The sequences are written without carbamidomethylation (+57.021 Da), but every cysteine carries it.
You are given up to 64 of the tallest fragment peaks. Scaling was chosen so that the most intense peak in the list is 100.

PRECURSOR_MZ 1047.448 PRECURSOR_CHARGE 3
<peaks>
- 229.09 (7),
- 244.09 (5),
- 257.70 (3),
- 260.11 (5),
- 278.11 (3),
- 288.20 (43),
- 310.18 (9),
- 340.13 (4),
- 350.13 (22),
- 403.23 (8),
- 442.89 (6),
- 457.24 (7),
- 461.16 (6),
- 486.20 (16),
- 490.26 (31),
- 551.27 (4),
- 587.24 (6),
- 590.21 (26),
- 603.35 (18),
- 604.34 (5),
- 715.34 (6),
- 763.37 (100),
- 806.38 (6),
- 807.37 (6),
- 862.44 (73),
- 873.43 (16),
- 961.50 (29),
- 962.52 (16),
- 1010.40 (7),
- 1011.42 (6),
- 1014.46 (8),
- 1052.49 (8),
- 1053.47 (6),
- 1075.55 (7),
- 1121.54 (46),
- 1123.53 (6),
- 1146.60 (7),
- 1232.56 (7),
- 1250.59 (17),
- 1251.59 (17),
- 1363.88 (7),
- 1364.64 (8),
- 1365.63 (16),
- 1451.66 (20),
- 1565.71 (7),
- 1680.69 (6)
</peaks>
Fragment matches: y2 +LR 288.20, y3 +D 403.23, y4 +S 490.26, y5 +L 603.35, y6 +C 763.37, y7 +V 862.44, y8 +V 961.50, y9 +C 1121.54, y10 +E 1250.59, y11 +N 1364.64, y12 +S 1451.66, y13 +N 1565.71, b2 +NN 229.09, b4 +QE 486.20, b5 +T 587.24, b6 +K 715.34, b9 +PSD 1014.46, y10-H2O 1232.56, b3-NH3 340.13, internal EN 244.09, internal CV 260.11, y10 iso1 1251.59, y11 iso1 1365.63
Best match: NNQETKPSDDENSDNSNECVVCLSDLR via the M+1 peak, 0.85; none of these, 0.15
Backbone bonds with an ion: 17 of 26; Observed mass: 3139.322 Da (M+1 peak); Order not fixed by the main ion series: Q3-E4, P7-D9, D10-D14, L26-R27

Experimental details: Derived from Homo sapiens. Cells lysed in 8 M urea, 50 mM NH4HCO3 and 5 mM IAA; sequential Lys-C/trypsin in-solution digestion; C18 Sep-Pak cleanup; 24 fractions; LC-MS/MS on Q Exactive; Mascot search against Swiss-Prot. Conditions of this sample: run type: fraction series; strain: Hep3B; material: cells; health: hepatocellular carcinoma; method: Q Exactive, data-dependent LC-MS/MS; fraction: fraction 19. For these spectra the fragmentation method was HCD.